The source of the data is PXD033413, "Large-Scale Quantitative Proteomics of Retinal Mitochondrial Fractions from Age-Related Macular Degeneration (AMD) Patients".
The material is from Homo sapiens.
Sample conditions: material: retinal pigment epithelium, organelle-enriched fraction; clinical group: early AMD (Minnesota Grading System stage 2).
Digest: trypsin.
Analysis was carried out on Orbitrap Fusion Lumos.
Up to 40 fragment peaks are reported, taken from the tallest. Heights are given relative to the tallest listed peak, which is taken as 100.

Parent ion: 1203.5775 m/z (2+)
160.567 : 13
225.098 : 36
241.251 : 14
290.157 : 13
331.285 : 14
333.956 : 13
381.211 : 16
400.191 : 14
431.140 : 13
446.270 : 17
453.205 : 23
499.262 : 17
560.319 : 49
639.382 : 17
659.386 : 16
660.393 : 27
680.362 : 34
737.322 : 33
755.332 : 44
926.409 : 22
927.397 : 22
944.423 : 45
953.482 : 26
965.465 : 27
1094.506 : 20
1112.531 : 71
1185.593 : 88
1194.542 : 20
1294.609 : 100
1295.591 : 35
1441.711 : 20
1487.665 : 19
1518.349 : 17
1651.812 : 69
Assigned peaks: 381.211 (y3 +SFK); 680.362 (y6 +GEL); 953.482 (y9 +SSV); 1294.609 (y12 +PED); 1651.812 (y15 +PLF); 225.098 (b2 +HS); 453.205 (b4 +LD); 755.332 (b7 +SNT); 965.465 (b9 +PL); 1112.531 (b10 +F); 737.322 (b7-H2O); 1094.506 (b10-H2O)
Likeliest peptide: HSLDSNTPLFPEDSSVGELSFK 90%
Modified residues: none | Error: +0.7 ppm | Organism: Homo sapiens | Stretches of unproven order: H1-S2, L3-D4, S5-T7, P8-L9, P11-D13, S14-V16, G17-L19, S20-K22